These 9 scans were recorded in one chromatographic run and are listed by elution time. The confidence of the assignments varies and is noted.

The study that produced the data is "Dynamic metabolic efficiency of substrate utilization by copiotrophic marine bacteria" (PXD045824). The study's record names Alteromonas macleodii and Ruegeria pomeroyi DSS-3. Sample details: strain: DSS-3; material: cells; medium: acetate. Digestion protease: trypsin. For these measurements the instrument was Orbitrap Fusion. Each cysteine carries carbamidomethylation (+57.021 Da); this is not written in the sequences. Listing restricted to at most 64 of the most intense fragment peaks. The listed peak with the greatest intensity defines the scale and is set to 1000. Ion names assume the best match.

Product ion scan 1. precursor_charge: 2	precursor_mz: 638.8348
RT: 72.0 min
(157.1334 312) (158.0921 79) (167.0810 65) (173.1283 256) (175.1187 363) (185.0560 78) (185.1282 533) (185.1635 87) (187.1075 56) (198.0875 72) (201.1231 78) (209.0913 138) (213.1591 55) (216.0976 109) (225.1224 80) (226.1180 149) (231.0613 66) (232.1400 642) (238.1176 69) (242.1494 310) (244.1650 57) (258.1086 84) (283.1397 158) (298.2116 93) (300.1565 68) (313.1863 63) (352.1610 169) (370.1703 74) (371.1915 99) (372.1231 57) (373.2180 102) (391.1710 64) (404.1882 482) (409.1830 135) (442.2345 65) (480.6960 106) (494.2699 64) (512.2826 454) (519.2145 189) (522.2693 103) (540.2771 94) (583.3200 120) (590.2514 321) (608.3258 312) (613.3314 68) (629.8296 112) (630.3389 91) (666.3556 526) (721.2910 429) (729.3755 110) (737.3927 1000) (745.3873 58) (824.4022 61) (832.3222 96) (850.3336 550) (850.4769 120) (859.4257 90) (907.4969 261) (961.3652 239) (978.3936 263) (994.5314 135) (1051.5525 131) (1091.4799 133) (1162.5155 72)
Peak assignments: no assignments
Call: no peptide assigned

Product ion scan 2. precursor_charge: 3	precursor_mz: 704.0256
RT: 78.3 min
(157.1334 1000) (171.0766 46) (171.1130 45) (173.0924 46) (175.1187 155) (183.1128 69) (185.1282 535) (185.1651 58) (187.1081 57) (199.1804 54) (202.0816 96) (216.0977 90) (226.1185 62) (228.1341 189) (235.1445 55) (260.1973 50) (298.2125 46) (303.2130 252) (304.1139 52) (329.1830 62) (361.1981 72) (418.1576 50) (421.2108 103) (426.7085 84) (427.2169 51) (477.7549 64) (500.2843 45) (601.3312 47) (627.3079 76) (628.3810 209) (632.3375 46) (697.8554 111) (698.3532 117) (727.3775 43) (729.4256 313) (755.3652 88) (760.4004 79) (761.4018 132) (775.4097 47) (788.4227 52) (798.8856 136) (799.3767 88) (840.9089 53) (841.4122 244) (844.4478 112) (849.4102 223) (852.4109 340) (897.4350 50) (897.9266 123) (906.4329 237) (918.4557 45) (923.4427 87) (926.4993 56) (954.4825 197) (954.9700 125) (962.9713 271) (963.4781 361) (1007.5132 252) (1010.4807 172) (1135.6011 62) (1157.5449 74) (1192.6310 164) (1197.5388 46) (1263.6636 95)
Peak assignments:
303.2130 y2 +RK
628.3810 y5 +PLD
729.4256 y6 +T
844.4478 y7 +D
1007.5132 y8 +Y
1135.6011 y9 +K
1192.6310 y10 +G
1263.6636 y11 +A
632.3375 y11(2+)
697.8554 y12(2+) +M
755.3652 y13(2+) +D
798.8856 y14(2+) +S
849.4102 y15(2+) +T
906.4329 y16(2+) +N
962.9713 y17(2+) +L
185.1282 b2 +AI
298.2125 b3 +L
897.4350 y16-H2O(2+)
897.9266 y16-NH3(2+)
157.1334 a2
216.0977 internal NT
228.1341 internal LN
304.1139 internal TSD
329.1830 internal LNT
418.1576 internal NTSD
427.2169 internal DTPL
698.3532 y12(2+) M+1
963.4781 y17(2+) M+1
Call: AILNTSDMAGKYDTPLDRK isolated at M+1 0.99
Molecular formula: C90H149N25O31S | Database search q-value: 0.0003 | Protein's organism: Ruegeria pomeroyi

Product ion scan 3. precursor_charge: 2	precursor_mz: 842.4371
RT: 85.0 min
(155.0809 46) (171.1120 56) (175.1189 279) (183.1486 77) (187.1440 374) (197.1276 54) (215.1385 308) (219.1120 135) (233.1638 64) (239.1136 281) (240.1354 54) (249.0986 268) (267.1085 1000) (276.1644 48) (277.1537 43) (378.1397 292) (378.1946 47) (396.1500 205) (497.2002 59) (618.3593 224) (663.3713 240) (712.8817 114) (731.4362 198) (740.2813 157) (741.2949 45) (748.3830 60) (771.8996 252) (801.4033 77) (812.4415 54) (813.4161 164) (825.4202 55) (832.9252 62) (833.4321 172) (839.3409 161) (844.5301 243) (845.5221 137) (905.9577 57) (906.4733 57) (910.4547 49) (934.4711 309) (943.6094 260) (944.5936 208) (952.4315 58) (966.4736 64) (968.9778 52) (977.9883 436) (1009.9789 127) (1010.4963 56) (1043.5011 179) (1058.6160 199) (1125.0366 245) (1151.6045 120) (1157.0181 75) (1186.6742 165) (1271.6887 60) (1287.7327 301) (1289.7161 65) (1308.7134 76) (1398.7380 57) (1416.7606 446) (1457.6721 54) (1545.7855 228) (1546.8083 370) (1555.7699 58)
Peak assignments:
175.1189 y1 +R
276.1644 y2 +T
618.3593 y5 +TLQ
731.4362 y6 +L
844.5301 y7 +L
943.6094 y8 +V
1058.6160 y9 +D
1186.6742 y10 +Q
1287.7327 y11 +T
1416.7606 y12 +E
1545.7855 y13 +E
267.1085 b2 +HE
396.1500 b3 +E
497.2002 b4 +T
740.2813 b6 +QD
839.3409 b7 +V
952.4315 b8 +L
1398.7380 y12-H2O
249.0986 b2-H2O
378.1397 b3-H2O
239.1136 a2
832.9252 precursor-H2O(2+)
833.4321 precursor-NH3(2+)
187.1440 internal LT-CO
197.1276 internal LT-H2O
215.1385 internal LT
Call: HEETQDVLLTLQTR isolated at M+1 0.99
Molecular formula: C71H119N21O26 | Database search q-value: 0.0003 | Protein's organism: Ruegeria pomeroyi

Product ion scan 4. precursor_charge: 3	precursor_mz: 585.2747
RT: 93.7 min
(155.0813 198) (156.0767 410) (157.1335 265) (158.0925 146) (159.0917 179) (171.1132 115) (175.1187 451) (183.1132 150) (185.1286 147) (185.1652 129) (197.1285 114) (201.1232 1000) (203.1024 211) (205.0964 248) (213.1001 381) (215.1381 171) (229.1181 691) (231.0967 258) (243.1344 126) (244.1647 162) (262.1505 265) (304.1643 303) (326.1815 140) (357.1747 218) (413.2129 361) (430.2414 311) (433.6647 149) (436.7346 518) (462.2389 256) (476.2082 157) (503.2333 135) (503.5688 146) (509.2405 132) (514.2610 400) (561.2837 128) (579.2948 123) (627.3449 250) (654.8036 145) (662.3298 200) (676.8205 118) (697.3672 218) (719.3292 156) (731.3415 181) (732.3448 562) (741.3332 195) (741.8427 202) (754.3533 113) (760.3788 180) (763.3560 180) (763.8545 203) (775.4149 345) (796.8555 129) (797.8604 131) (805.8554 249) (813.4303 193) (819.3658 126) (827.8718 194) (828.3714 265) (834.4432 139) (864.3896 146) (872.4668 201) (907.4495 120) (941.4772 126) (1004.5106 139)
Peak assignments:
175.1187 y1 +R
430.2414 y4 +PGT
561.2837 y5 +M
662.3298 y6 +T
775.4149 y7 +I
763.3560 y14(2+)
509.2405 y14(3+)
827.8718 y15(2+) +E
229.1181 b2 +VE
158.0925 y1-NH3
413.2129 y4-NH3
654.8036 y12-NH3(2+)
754.3533 y14-H2O(2+)
819.3658 y15-NH3(2+)
201.1232 a2
763.8545 y14(2+) M+1
828.3714 y15(2+) M+1
Call: VEEAEGVNLITMPGTR with a calcium ion in place of two protons (+37.947 Da) (unlocalised) 0.40

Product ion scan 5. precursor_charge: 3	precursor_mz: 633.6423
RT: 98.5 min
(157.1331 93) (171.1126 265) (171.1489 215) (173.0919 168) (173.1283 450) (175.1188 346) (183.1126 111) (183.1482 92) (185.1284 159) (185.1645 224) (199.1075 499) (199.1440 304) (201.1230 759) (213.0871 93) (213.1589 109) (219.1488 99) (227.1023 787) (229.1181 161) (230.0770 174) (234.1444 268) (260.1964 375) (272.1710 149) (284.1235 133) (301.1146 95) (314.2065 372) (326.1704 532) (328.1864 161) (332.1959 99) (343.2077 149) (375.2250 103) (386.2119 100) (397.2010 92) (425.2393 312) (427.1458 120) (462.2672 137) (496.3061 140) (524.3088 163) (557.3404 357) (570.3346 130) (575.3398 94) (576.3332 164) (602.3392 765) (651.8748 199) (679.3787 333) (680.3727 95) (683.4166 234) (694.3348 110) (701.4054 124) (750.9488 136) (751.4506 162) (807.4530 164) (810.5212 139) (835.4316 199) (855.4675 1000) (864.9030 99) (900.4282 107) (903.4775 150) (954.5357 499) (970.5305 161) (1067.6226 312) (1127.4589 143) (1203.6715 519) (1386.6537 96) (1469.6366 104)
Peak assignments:
260.1964 y2 +LK
375.2250 y3 +D
575.3398 y5 +TV
1386.6537 y13
864.9030 y16(2+) +DNI
900.4282 y17(2+) +A
171.1126 b2 +VA
Call: VADNITAMSDGNLTVDLK, carrying a sodium ion in place of a proton (+21.982 Da) at an undetermined site 0.40

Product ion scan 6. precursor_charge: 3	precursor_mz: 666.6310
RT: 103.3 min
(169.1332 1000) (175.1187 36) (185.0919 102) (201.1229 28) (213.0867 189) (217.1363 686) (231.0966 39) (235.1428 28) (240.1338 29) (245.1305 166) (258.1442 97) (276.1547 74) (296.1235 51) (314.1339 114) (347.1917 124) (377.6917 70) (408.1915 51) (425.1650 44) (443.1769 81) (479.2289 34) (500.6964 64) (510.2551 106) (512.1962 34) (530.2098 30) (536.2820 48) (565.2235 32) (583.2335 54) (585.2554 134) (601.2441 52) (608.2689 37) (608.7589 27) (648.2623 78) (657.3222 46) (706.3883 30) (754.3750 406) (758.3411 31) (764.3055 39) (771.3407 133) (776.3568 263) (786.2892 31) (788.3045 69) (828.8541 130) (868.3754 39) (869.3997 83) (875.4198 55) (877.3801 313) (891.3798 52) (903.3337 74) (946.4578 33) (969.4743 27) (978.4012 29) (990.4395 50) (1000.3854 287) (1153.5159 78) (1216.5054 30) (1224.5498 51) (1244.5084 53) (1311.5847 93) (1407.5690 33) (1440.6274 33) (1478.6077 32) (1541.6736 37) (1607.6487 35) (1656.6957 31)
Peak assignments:
276.1547 y2 +EK
347.1917 y3 +A
510.2551 y4 +Y
657.3222 y5 +F
754.3750 y6 +P
377.6917 y6(2+)
891.3798 y7 +D(na)
1153.5159 y9 +YV
1224.5498 y10 +A
1311.5847 y11 +S
1440.6274 y12 +E
1541.6736 y13 +T
771.3407 y13(2+)
1656.6957 y14 +D
828.8541 y14(2+)
877.3801 y15(2+) +P
585.2554 y15(3+)
245.1305 b2 +LM
1244.5084 b11
258.1442 y2-H2O
868.3754 y15-H2O(2+)
217.1363 a2
185.0919 internal PD-CO
213.0867 internal PD
231.0966 internal TE
296.1235 internal PDT-H2O
314.1339 internal PDT
408.1915 internal PFY
443.1769 internal PDTE
479.2289 internal PFYA
530.2098 internal PDTES
601.2441 internal PDTESA
608.2689 internal PFYAE
Call: LMPDTESAYVDPFYAEK + a sodium ion in place of a proton (+21.982 Da) (site open) 0.90
Protein's organism: Ruegeria pomeroyi

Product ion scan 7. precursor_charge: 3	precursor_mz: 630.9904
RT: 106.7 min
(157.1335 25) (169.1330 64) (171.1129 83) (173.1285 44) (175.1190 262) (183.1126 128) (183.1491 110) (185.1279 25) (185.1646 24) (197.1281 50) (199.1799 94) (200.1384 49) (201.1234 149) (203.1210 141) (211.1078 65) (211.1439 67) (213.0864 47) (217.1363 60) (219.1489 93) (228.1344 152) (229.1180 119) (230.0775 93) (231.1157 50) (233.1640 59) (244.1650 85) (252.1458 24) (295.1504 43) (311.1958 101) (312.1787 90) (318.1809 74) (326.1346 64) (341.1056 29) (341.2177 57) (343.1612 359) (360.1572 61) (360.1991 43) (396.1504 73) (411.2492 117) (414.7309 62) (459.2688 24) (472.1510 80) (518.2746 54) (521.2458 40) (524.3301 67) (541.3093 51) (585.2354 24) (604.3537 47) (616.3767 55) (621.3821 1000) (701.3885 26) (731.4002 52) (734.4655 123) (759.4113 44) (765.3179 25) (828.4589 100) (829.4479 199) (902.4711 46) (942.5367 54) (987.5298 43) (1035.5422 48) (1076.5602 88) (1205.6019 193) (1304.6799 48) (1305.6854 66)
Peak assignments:
175.1190 y1 +R
312.1787 y2 +H
411.2492 y3 +V
524.3301 y4 +L
621.3821 y5 +P
311.1958 y5(2+)
734.4655 y6 +I
1076.5602 y10
1205.6019 y11 +E
1304.6799 y12 +V
228.1344 b2 +LN
343.1612 b3 +D
295.1504 y2-NH3
604.3537 y5-NH3
211.1078 b2-NH3
326.1346 b3-NH3
200.1384 a2
183.1491 internal IP-CO
201.1234 internal DI-CO
203.1210 internal MV-CO
211.1439 internal IP
229.1180 internal DI
230.0775 internal ND
231.1157 internal MV
360.1572 internal DIM
1305.6854 y12 M+1
Call: LNDIMVEN(-nh3)GGMIPLVHR 0.70

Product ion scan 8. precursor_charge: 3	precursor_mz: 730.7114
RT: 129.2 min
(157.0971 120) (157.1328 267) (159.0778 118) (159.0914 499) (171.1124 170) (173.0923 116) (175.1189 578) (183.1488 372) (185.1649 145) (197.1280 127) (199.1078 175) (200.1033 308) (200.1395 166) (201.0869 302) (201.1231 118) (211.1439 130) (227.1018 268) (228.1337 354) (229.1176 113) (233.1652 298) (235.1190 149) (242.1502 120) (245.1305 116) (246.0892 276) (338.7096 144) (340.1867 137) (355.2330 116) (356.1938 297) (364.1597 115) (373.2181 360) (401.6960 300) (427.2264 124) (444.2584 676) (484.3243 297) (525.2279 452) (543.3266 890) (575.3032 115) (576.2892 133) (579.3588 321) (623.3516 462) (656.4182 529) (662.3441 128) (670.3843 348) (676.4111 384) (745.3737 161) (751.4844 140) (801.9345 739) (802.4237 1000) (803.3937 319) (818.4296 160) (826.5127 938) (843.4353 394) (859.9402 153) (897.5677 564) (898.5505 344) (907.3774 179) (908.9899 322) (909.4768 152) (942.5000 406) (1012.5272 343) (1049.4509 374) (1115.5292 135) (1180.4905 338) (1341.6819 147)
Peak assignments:
175.1189 y1 +R
373.2181 y3 +PT
444.2584 y4 +A
543.3266 y5 +V
656.4182 y6 +L
826.5127 y8 +GL
801.9345 y16(2+)
908.9899 y18(2+) +VD
907.3774 b9
1049.4509 b11 +AA
1180.4905 b12 +M
356.1938 y3-NH3
427.2264 y4-NH3
751.4844 y7-H2O
242.1502 internal LAG
355.2330 internal LAGL
Call: SSAQVDPAEAAMLAGLLVAPTR and a sodium ion in place of a proton (+21.982 Da), position not fixed by the fragments 0.90
Protein's organism: Ruegeria pomeroyi

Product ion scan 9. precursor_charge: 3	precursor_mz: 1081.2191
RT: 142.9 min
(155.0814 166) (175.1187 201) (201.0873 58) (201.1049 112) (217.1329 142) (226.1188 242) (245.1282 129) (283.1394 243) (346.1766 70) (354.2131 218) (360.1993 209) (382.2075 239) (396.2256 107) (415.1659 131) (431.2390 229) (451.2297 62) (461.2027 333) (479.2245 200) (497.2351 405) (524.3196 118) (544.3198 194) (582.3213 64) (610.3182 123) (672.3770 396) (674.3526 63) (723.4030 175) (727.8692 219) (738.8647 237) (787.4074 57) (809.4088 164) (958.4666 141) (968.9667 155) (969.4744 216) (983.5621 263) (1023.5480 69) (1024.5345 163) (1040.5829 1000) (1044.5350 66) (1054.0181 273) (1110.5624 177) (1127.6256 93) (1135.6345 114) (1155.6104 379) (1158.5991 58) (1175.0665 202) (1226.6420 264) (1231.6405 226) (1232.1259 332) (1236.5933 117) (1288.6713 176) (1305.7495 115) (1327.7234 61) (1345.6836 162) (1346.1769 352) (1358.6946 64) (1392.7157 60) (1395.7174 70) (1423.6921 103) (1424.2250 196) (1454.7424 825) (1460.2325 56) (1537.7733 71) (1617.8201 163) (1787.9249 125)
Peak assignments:
175.1187 y1 +R
360.1993 y3 +GQ
431.2390 y4 +A
544.3198 y5 +L
672.3770 y6 +Q
983.5621 y9 +PTI
1040.5829 y10 +G
1155.6104 y11 +D
1226.6420 y12 +A
1454.7424 y14 +PM
727.8692 y14(2+)
968.9667 y18(2+)
1054.0181 y20(2+) +GL
1110.5624 y21(2+) +L
1175.0665 y22(2+) +E
1231.6405 y23(2+) +I
1345.6836 y25(2+) +DI
396.2256 b5
1135.6345 b12
1305.7495 b14 +GL
1787.9249 b18
1023.5480 y10-NH3
155.0814 internal PG
217.1329 internal PF-CO
226.1188 internal PGA
245.1282 internal PF
283.1394 internal PGAG
346.1766 internal PFT
382.2075 internal PGAGV
415.1659 internal PMAD
497.2351 internal PGAGVD
969.4744 y18(2+) M+1
1346.1769 y25(2+) M+1
Call: GLPGAGVDIIELGLPFTDPMADGPTIQLAGQR and a sodium ion in place of a proton (+21.982 Da), position not fixed by the fragments 0.90
Protein's organism: Ruegeria pomeroyi